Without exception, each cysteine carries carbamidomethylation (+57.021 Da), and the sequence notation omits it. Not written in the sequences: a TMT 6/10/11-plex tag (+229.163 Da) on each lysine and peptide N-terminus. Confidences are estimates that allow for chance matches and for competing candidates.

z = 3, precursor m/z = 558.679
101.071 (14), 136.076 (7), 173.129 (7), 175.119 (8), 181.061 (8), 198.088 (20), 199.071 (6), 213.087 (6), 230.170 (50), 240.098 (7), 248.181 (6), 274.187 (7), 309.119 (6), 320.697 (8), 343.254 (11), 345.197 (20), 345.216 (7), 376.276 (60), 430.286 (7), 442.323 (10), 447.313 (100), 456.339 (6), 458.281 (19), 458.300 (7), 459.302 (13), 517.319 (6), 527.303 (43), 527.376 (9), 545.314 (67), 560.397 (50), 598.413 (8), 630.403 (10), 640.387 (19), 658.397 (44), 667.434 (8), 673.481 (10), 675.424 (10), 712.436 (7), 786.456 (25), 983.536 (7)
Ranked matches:
1. DLSLQQSLIAK, 0.99
Modifications: only the fixed ones
Molecular formula: C69[13C]8H134N16[15N]2O22
Monoisotopic mass: 1673.0129 Da
Cleavages seen: 9 of 10
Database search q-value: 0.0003
Order not fixed by the main ion series: Q6-S7
Fragment ions:
ion	m/z
y1	376.28
y2	447.31
y3	560.40
y4	673.48
b1	345.20
b2	458.28
b3	545.31
b4	658.40
b5	786.46
b3-H2O	527.30
b4-H2O	640.39
b7-H2O	983.54
a2	430.29
a3	517.32
a4	630.40
imm. Q	101.07
intact tag	230.17

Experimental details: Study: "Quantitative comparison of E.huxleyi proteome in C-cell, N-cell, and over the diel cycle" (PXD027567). Sample origin: Emiliania huxleyi. Cleavage enzyme: trypsin. Fragment spectra were generated by HCD and measured on Q Exactive HF.